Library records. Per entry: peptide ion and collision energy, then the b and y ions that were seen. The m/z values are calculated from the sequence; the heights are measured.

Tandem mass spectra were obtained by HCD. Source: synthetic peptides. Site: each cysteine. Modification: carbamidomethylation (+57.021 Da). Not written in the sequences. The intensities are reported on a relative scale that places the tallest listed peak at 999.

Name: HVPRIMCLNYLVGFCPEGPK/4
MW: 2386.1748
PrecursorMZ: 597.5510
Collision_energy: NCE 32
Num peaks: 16
147.113 185 y1
237.135 358 b2
244.166 56 y2
301.187 196 y3
428.883 45 b10^3+
447.725 66 b7^2+
504.268 179 b8^2+
527.282 358 y5
561.289 999 b9^2+
642.821 679 b10^2+
687.313 227 y6
699.363 171 b11^2+
834.381 114 y7
891.403 584 y8
990.471 338 y9
1121.571 139 b9

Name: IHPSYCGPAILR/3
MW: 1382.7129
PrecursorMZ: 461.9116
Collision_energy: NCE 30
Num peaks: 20
175.119 316 y1
251.150 626 b2
285.192 552 y5^2+
288.203 214 y2
313.703 33 y6^2+
393.718 22 y7^2+
401.287 499 y3
408.179 26 b7^2+
435.235 134 b4
456.705 18 b8^2+
472.324 770 y4
567.292 81 y10^2+
569.377 999 y5
598.298 162 b5
626.398 879 y6
786.429 154 y7
815.350 240 b7
949.492 80 y8
983.440 28 b9
1036.524 71 y9

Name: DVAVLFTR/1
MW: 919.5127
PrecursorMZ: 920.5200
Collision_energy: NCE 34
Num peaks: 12
175.119 652 y1
215.103 218 b2
276.167 135 y2
286.140 999 b3
385.208 892 b4
423.235 144 y3
498.292 282 b5
536.319 78 y4
635.388 35 y5
645.361 98 b6
706.425 53 y6
805.493 997 y7

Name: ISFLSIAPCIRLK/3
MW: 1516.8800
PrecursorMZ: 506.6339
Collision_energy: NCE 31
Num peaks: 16
147.113 60 y1
201.123 999 b2
348.192 120 b3
393.736 289 y6^2+
429.255 174 y7^2+
461.276 31 b4
485.797 57 y8^2+
529.313 300 y9^2+
585.855 182 y10^2+
659.389 208 y11^2+
689.413 57 y5
702.905 337 y12^2+
786.465 665 y6
857.503 356 y7
970.587 50 y8
1057.619 145 y9

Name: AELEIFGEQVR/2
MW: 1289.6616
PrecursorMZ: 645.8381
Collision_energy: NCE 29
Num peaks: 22
175.119 72 y1
201.087 477 b2
274.187 36 y2
314.171 266 b3
368.193 21 y6^2+
402.246 78 y3
424.735 31 y7^2+
443.214 355 b4
489.256 3 y8^2+
531.289 68 y4
545.798 19 y9^2+
556.298 71 b5
588.310 604 y5
703.366 14 b6
735.378 999 y6
760.388 4 b7
848.462 521 y7
889.430 4 b8
977.505 317 y8
1017.489 3 b9
1090.589 151 y9
1219.632 3 y10

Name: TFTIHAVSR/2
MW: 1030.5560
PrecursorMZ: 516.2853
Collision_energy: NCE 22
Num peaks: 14
249.123 401 b2
285.161 85 y5^2+
341.703 107 y6^2+
350.171 367 b3
385.713 205 b7^2+
392.227 999 y7^2+
432.257 396 y4
465.761 74 y8^2+
569.315 888 y5
600.314 127 b5
671.351 112 b6
682.399 252 y6
770.420 648 b7
783.447 881 y7

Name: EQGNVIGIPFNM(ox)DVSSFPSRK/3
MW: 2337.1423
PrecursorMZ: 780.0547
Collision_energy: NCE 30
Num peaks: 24
258.108 68 b2
315.130 8 b3
390.246 11 y3
429.173 13 b4
487.299 203 y4
528.241 43 b5
634.367 46 y5
642.306 65 y11^2+
698.347 14 b7
715.840 39 y12^2+
764.367 999 y13^2+
808.431 179 y7
811.431 14 b8
820.909 45 y14^2+
849.419 175 y15^2+
905.961 158 y16^2+
907.500 92 y8
955.496 26 y17^2+
1022.527 59 y9
1041.028 47 y19^2+
1169.562 13 y10
1283.605 41 y11
1430.673 8 y12
1527.726 82 y13

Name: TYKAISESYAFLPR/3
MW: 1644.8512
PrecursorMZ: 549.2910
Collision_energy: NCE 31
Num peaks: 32
175.119 60 y1
265.118 41 b2
266.666 38 y4^2+
272.172 259 y2
302.184 20 y5^2+
332.687 5 b6^2+
383.716 18 y6^2+
385.256 313 y3
393.213 18 b3
397.208 19 b7^2+
427.232 8 y7^2+
440.724 35 b8^2+
464.250 54 b4
522.256 8 b9^2+
532.324 999 y4
535.269 10 y9^2+
557.774 6 b10^2+
577.334 87 b5
603.361 885 y5
664.366 49 b6
691.377 34 y12^2+
766.425 192 y6
772.909 6 y13^2+
793.409 68 b7
853.457 102 y7
880.441 177 b8
982.499 11 y8
1043.504 40 b9
1069.531 10 y9
1114.542 26 b10
1253.652 6 y11
1261.610 8 b11